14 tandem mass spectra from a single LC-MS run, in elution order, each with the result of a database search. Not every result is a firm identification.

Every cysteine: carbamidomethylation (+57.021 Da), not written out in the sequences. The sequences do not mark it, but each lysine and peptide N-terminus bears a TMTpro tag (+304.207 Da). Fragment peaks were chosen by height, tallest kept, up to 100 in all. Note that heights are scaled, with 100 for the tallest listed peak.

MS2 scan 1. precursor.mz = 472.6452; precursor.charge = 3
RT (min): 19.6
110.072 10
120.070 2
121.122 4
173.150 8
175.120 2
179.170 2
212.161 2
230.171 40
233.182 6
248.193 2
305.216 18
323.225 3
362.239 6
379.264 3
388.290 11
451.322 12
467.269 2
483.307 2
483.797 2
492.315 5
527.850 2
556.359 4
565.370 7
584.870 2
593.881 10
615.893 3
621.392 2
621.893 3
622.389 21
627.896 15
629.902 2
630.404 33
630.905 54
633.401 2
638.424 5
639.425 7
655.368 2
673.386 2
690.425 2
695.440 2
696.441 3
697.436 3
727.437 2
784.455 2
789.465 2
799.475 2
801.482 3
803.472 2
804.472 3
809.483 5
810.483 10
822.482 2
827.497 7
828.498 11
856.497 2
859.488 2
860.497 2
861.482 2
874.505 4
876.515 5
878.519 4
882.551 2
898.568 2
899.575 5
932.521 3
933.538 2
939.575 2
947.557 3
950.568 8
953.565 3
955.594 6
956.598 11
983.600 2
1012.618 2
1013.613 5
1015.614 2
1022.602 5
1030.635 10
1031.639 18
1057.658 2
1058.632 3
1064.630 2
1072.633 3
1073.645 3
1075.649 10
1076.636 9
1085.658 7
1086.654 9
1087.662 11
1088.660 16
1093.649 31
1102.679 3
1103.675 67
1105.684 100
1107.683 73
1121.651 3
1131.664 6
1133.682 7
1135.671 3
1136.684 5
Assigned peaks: none made
Hits: unidentified

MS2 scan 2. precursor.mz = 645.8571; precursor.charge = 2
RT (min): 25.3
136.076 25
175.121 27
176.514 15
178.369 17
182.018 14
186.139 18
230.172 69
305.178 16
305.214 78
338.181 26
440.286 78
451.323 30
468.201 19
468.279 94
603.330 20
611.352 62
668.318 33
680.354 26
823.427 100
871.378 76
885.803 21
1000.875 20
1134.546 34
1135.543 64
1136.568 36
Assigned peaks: none made
Hits: none found

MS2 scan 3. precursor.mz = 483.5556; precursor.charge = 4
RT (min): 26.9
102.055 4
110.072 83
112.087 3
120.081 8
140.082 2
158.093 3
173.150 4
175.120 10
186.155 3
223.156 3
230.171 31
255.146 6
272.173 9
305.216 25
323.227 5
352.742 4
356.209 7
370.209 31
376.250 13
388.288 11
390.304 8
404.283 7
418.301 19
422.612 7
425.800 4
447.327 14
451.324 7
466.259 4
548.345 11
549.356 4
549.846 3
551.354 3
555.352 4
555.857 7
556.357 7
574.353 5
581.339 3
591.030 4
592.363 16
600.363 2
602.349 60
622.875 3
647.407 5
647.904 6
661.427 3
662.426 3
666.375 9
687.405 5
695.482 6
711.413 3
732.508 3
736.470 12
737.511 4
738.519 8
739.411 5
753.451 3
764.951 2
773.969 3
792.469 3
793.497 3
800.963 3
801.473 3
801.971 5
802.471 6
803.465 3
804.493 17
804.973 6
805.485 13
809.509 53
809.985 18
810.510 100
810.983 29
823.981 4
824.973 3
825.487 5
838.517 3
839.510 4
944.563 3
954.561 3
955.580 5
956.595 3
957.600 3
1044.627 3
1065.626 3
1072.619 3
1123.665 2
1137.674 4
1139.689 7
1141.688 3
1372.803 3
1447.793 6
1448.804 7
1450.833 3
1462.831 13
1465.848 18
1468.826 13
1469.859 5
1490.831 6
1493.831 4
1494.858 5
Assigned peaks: y1+ +R (175.12), y2+ +P (272.17), y3++ +K (352.74), y5+++ +KE (422.61), b1+ +V (404.28), b2+ +F (551.35), b3+ +D (666.38), b4++ +K (549.85), y1-NH3+ (158.09), y2-NH3+ (255.15), Imm-E (102.06), Imm-R-NH3 (112.09), Imm-F (120.08), whole tag (305.22)
Hits:
1) VFDKEKPR	highly likely, 90%

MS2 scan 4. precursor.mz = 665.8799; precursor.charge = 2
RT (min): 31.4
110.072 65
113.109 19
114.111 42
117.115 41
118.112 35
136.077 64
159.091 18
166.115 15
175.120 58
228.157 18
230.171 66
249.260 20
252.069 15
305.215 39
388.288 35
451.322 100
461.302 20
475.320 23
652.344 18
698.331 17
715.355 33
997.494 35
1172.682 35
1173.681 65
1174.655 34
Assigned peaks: none made
Hits: unidentified

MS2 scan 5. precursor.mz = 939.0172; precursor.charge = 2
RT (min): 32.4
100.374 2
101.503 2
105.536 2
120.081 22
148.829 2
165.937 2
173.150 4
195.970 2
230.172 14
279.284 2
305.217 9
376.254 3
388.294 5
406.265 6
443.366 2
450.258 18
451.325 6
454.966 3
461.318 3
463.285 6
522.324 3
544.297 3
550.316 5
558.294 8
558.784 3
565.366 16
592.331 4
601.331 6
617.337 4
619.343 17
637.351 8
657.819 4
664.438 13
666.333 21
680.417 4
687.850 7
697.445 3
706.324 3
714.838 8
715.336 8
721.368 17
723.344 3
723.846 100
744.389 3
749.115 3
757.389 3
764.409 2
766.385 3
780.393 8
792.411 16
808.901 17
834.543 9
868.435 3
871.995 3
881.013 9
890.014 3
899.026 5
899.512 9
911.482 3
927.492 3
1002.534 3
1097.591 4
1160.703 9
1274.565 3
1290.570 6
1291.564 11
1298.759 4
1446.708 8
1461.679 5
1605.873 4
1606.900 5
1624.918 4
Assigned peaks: none made
Hits: no reliable match

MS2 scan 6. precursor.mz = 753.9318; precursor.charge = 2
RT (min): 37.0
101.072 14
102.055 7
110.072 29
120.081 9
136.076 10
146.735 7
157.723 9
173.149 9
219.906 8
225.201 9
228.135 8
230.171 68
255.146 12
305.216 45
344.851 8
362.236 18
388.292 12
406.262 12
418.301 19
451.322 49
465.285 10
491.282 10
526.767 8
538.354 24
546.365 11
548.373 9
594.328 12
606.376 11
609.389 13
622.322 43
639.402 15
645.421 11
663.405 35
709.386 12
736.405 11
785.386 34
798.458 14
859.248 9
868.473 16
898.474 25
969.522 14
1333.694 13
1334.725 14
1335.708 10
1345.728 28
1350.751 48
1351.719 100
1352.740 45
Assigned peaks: y1+ +K (451.32), y2+ +S (538.35), y3+ +A (609.39), b1+ +G (362.24), b3+ +ME (622.32), b4+ +Y (785.39), b5+ +L (898.47), b6+ +A (969.52), a2+ (465.29), a3+ (594.33), Imm-E (102.06), Imm-Y (136.08), whole tag (305.22)
Hits:
1) GMEYLASK	highly likely, 85%
2) none of these	less likely, 15%

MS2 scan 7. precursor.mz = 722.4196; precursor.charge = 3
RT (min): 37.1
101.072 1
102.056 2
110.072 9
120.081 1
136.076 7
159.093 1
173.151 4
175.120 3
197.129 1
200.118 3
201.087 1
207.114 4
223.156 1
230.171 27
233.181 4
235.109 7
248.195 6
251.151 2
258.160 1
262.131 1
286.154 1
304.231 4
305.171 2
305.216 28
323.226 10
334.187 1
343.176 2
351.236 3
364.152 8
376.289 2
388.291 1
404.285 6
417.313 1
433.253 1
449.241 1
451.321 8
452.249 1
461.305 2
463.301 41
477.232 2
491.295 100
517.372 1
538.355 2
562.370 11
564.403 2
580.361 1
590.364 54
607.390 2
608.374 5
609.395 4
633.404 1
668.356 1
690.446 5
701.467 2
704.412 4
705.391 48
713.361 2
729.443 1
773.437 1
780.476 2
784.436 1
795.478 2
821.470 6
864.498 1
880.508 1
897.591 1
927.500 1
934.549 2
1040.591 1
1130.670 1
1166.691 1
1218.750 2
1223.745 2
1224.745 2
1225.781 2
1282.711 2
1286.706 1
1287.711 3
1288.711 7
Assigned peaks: none made
Hits: unassigned

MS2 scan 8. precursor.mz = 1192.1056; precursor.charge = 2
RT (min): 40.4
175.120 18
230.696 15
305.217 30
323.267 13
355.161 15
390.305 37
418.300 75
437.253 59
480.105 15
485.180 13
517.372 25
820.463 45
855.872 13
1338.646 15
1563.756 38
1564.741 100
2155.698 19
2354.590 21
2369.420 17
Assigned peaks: y1+ +R (175.12), y3+ +YV (437.25), y14+ (1563.76), b1+ +L (418.30), b2+ +V (517.37), b5+ +GMD (820.46), a1+ (390.31), PEQ internal (355.16), whole tag (305.22)
Hits:
1) LVGMDPEQASVANQSDYVR	highly likely, 90%

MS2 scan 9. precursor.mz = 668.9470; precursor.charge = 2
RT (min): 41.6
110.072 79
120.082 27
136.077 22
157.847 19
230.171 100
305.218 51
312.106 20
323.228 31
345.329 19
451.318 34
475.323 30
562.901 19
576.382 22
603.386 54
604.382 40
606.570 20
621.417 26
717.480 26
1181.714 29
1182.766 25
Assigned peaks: none made
Hits: no peptide assigned

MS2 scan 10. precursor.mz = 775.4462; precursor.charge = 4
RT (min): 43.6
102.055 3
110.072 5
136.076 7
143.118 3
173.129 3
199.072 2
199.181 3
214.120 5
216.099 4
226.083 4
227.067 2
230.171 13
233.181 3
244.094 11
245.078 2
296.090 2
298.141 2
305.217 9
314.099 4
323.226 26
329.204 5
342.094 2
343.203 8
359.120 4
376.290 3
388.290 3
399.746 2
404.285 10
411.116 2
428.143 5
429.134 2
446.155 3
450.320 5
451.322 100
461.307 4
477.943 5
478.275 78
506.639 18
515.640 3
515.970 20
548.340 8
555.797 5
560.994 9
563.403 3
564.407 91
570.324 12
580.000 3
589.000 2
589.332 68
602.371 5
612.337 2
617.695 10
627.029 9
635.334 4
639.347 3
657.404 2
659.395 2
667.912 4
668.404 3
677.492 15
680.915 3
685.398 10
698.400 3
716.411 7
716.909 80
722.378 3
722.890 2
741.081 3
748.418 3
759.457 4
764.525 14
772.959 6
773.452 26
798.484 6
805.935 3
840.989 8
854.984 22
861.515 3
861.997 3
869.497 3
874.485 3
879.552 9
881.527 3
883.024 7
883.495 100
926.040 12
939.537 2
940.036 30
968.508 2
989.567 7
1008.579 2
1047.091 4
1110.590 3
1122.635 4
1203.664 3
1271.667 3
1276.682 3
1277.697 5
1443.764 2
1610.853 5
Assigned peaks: none made
Hits: unassigned

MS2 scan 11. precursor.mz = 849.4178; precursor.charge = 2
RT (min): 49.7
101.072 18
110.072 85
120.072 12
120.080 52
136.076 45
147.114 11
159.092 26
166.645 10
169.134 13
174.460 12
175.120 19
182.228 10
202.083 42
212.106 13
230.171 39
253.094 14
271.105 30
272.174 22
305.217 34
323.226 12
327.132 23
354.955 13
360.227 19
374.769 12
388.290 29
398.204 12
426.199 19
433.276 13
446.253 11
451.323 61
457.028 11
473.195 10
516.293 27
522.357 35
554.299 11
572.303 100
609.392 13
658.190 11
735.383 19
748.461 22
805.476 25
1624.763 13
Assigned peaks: none made
Hits: no reliable match

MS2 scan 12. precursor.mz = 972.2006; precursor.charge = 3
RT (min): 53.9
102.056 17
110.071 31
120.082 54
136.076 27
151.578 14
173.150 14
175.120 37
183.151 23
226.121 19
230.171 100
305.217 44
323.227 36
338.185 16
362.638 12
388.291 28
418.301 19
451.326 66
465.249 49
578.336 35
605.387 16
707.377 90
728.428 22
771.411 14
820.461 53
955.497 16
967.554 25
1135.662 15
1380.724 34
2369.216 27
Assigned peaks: y1+ +K (451.33), y3+ +NY (728.43), b1+ +C (465.25), b2+ +L (578.34), b3+ +E (707.38), b4+ +L (820.46), Imm-E (102.06), Imm-F (120.08), Imm-Y (136.08), whole tag (305.22)
Hits:
1) CLELFTELAEDKENYK	highly likely, 85%
2) none of these	less likely, 15%

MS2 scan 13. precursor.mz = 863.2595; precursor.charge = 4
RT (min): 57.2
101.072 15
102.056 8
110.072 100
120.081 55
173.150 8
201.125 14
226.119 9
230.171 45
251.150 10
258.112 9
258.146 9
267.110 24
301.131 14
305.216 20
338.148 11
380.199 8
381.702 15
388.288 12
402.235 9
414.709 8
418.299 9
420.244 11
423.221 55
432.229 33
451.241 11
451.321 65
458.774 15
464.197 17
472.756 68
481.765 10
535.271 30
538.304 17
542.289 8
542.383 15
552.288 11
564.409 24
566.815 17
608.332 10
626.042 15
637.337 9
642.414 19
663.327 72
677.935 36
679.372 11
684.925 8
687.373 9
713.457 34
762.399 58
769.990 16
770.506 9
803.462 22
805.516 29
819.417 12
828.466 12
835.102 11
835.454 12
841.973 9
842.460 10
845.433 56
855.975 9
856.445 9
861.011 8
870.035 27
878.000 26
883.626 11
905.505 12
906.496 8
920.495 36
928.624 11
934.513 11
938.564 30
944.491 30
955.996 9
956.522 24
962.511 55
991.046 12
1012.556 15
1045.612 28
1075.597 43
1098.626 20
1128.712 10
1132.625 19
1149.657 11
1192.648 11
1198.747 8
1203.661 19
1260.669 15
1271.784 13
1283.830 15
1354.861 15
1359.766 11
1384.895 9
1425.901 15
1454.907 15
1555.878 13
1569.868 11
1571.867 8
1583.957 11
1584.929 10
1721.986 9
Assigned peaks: none made
Hits: unknown

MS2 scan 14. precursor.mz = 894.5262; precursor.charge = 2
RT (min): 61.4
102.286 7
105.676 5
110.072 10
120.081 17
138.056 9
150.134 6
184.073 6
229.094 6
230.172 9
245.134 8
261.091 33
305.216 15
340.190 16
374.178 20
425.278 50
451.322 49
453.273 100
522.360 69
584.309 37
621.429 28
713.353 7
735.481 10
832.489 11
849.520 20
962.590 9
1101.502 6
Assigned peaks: none made
Hits: unassigned

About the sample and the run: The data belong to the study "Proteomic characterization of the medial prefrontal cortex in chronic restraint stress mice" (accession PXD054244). This one is from Mus musculus. Chronic restraint stress was used to model depression in mice, and proteins of the medial prefrontal cortex were compared between stressed and control mice by TMT-labelled quantitative proteomics. Differential proteins were analysed for functional enrichment, pointing to synaptic function, autophagy and Wnt2b/beta-catenin signalling. For digestion, trypsin was used. Instrument = Orbitrap Fusion Lumos.